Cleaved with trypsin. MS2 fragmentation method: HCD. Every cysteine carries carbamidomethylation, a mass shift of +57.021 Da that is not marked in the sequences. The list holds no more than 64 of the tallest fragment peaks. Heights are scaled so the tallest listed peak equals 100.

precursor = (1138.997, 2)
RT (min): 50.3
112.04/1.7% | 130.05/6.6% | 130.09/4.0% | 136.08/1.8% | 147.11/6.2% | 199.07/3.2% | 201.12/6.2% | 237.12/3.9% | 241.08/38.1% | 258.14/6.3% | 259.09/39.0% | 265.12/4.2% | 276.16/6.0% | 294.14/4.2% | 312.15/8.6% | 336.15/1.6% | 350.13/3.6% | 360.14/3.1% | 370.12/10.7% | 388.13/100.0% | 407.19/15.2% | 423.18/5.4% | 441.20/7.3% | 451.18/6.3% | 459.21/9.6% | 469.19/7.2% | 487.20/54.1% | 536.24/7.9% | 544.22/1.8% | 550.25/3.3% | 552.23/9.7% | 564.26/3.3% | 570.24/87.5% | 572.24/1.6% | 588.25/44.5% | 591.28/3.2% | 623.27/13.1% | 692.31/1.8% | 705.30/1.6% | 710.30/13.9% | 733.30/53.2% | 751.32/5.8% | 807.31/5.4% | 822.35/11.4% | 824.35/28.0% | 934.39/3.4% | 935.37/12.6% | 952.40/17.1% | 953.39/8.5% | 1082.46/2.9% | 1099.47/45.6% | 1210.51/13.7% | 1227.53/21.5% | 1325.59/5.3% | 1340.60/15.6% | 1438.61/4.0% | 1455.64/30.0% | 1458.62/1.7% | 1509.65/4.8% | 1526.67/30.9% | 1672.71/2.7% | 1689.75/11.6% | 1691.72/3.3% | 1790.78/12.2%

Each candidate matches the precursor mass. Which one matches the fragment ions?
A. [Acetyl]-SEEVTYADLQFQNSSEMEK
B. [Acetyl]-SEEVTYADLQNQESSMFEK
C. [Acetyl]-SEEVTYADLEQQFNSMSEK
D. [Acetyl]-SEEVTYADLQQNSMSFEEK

Option: A; peptide: [Acetyl]-SEEVTYADLQFQNSSEMEK. Matched b and y ions per candidate: 23 for A, 17 for B, 15 for C and 17 for D.

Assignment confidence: almost certain, 99%
Peak assignments:
- 130.05: b1
- 130.09: y1-NH3
- 136.08: imm(Y)
- 147.11: y1
- 201.12: VT internal
- 237.12: TY-CO internal
- 241.08: b2-H2O
- 258.14: y2-H2O
- 259.09: b2
- 265.12: TY internal
- 276.16: y2
- 336.15: TYA internal
- 350.13: YAD internal
- 360.14: a3
- 370.12: b3-H2O
- 388.13: b3
- 407.19: y3
- 451.18: TYAD internal
- 459.21: a4
- 469.19: b4-H2O
- 487.20: b4
- 536.24: y4
- 570.24: b5-H2O
- 588.25: b5
- 623.27: y5
- 710.30: y6
- 733.30: b6-H2O
- 751.32: b6
- 807.31: y7-NH3
- 822.35: b7
- 824.35: y7
- 934.39: y8-H2O
- 935.37: y8-NH3
- 952.40: y8
- 1099.47: y9
- 1210.51: y10-NH3
- 1227.53: y10
- 1325.59: b11
- 1340.60: y11
- 1438.61: y12-NH3
- 1455.64: y12
- 1509.65: y13-NH3
- 1526.67: y13
- 1672.71: y14-NH3
- 1689.75: y14
- 1790.78: y15